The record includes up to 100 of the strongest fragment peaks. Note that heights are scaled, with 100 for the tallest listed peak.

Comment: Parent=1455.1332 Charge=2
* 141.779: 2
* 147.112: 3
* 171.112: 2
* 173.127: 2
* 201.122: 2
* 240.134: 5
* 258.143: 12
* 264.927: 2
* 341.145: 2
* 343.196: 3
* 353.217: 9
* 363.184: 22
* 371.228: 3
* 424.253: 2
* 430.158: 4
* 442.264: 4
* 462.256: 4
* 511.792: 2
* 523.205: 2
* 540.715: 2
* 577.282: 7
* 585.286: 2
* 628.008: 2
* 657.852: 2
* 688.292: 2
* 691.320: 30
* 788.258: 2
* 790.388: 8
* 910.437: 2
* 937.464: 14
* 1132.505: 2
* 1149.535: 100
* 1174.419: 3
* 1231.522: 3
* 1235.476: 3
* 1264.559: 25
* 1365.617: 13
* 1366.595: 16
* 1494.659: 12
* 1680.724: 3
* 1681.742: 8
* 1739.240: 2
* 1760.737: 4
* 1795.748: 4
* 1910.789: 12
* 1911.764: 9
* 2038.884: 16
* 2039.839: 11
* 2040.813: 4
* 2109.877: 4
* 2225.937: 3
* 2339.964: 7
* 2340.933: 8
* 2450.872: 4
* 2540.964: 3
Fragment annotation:
147.112 → y1
363.184 → y3
462.256 → y4
577.282 → y5
691.320 → y6
790.388 → y7
937.464 → y8
1149.535 → y10
1264.559 → y11
1365.617 → y12
1494.659 → y13
1680.724 → y14
1795.748 → y15
1910.789 → y16
2038.884 → y18
2109.877 → y19
2339.964 → y21
171.112 → b2
258.143 → b3
371.228 → b4
442.264 → b5
1760.737 → b17
1132.505 → y10-NH3
240.134 → b3-H2O
353.217 → b4-H2O
424.253 → b5-H2O
910.437 → b10-H2O
173.127 → int. SI-CO
201.122 → int. SI
430.158 → int. AQDD
688.292 → int. PDFVND
Candidate: AVSIAQDDAGADDWETDPDFVNDVSEK (confidence 0.99)
Modified residues: none
Formula: C123H181N31O51
Monoisotopic mass: 2908.2523 Da
Error: -0.1 ppm
Matched intensity: 77%
Cleavages seen: 21 of 26
Protein match: Src substrate cortactin (CTTN, Q14247)
Residues: 9-35
Taxon: Homo sapiens
Measured neutral mass: 2908.252 Da
Termini: one end was not made by the enzyme
Residues whose order the peaks leave open: A1-V2, G10-A11, P18-D19, S25-E26

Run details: In terms of species, the sample is from Homo sapiens. Sample conditions: strain: HCT116; material: cells; treatment: doxorubicin and biotin; dose: doxorubicin 1 µM; biotin 50 µM; time: 24 h; medium: McCoy's 5A with dialyzed FBS; extract: streptavidin enrichment of biotinylated proteins. Digestion enzyme: trypsin. Tandem mass spectra were obtained on Q Exactive. Fragments with a clear isotope pattern were recalculated as singly charged ions.